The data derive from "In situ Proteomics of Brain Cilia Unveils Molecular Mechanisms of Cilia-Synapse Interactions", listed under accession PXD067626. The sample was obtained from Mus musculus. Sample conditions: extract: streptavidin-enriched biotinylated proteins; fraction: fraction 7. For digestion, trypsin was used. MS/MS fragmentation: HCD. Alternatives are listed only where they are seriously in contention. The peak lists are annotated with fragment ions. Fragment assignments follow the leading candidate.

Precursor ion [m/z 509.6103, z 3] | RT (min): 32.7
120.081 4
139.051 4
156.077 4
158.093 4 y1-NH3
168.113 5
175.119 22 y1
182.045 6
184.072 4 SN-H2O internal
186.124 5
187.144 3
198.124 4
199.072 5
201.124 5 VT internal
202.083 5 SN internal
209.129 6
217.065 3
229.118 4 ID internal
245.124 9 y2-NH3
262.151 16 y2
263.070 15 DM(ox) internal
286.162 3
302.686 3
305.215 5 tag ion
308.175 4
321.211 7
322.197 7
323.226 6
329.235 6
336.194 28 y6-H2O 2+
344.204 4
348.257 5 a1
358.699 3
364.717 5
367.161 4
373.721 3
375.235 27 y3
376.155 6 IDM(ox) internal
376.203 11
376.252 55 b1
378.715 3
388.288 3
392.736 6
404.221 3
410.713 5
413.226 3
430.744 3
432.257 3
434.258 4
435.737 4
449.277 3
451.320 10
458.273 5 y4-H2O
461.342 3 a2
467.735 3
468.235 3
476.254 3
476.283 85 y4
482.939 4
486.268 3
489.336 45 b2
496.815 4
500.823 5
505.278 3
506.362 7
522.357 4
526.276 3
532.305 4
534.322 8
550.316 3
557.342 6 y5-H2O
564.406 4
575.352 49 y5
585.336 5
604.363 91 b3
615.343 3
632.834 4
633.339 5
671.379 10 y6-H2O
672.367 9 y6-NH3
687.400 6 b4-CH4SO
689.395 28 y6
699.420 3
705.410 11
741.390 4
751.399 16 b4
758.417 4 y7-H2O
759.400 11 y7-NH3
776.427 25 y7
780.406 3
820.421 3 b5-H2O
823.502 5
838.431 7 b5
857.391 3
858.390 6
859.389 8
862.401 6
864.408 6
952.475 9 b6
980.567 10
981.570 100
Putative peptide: (tmtpro)-AIDM(ox)SNVTLSR
Posterior probability: 0.99
Formula: C57[13C]7H112N16[15N]2O22S
Precursor error: -0.3 ppm
Share of listed intensity explained: 61%
Bonds covered: 10 of 10
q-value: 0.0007
Protein's organism: Mus musculus
Neutral mass: 1525.809 Da
Stretches of unproven order: none